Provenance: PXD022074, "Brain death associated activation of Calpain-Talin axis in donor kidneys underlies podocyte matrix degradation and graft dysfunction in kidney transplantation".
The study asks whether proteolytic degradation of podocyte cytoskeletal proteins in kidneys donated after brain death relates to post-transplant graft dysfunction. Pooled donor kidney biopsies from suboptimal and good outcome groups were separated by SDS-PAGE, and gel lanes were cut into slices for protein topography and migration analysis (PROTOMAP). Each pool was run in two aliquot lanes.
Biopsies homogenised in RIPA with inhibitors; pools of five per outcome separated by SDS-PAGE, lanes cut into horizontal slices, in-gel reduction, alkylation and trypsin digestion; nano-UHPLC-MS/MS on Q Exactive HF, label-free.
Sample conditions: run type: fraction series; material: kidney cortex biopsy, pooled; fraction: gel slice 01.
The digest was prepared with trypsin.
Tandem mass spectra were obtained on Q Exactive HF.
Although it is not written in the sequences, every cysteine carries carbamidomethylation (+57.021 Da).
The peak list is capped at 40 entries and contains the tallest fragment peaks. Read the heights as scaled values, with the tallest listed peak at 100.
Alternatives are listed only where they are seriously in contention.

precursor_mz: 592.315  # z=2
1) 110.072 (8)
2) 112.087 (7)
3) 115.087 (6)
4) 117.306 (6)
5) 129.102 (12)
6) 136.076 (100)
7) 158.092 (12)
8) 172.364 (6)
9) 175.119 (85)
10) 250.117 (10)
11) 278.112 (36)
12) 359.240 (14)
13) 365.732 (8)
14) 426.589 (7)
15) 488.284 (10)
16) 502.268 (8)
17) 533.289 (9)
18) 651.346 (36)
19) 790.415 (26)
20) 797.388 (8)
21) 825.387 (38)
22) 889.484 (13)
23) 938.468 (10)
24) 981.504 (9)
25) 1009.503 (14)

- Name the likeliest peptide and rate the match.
  * YNVRYELAR: confident

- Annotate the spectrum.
  112.087 = immonium R-NH3, 136.076 = immonium Y, 158.092 = y1-NH3, 175.119 = y1, 250.117 = a2, 278.112 = b2, 359.240 = y3, 488.284 = y4, 502.268 = y8-NH3++, 533.289 = b4, 651.346 = y5, 790.415 = y6-NH3, 797.388 = a6, 825.387 = b6, 889.484 = y7-NH3, 938.468 = b7, 1009.503 = b8

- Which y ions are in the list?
  y1, y3, y4 and y5.

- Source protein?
  Basement membrane-specific heparan sulfate proteoglycan core protein (HSPG2, P98160), residues 616 to 624.

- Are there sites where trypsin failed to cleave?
  Yes, 1: after R4.

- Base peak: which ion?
  The peak at m/z 136.076 belongs to immonium Y, i.e. the immonium ion of tyrosine.